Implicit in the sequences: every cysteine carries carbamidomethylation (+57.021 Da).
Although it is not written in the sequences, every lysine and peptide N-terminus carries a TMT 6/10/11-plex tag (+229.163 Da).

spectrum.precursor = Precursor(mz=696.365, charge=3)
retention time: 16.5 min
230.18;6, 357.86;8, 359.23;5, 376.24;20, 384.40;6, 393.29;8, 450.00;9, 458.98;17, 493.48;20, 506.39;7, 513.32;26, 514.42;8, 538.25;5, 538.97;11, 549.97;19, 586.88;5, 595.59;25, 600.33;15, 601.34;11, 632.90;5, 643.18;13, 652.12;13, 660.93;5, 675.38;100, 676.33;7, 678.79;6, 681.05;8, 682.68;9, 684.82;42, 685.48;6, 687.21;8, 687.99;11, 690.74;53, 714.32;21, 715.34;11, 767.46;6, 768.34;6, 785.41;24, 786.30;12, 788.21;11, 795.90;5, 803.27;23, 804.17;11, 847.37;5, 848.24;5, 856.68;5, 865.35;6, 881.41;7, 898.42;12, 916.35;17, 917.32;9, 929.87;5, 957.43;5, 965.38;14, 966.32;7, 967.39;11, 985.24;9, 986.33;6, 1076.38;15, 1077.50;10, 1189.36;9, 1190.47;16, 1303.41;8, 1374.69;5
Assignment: PGGCSDICLLANSHK, near certain, 99%
Molecular formula: C82[13C]8H149N23[15N]2O27S2 | Share of listed intensity explained: 44% | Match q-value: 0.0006 | Protein match: Prolow-density lipoprotein receptor-related protein 1 (Lrp1, Q91ZX7) | Observed mass: 2086.073 Da
Fragment ions:
376.24 y1
513.32 y2
600.33 y3
714.32 y4
357.86 y4 2+
785.41 y5
393.29 y5 2+
898.42 y6
506.39 y7 2+
803.27 b6
916.35 b7
458.98 b7 2+
1076.38 b8
538.97 b8 2+
1189.36 b9
595.59 b9 2+
652.12 b10 2+
687.21 b11 2+
788.21 b13 2+
359.23 y1-NH3
768.34 y5-NH3
847.37 b14-H2O 2+
514.42 y2 isotope
715.34 y4 isotope
786.30 y5 isotope
804.17 b6 isotope
917.32 b7 isotope
1077.50 b8 isotope

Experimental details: Origin (species): Mus musculus. Sample conditions: material: liver; strain: Collaborative Cross inbred strains (mixed); mixed: 10 Collaborative Cross mice of both sexes plus pooled reference channel. Digestion was done with trypsin. MS instrument: Orbitrap Fusion Lumos | fragmentation: CID. MS2 resolution: low (0.5 m/z tolerance).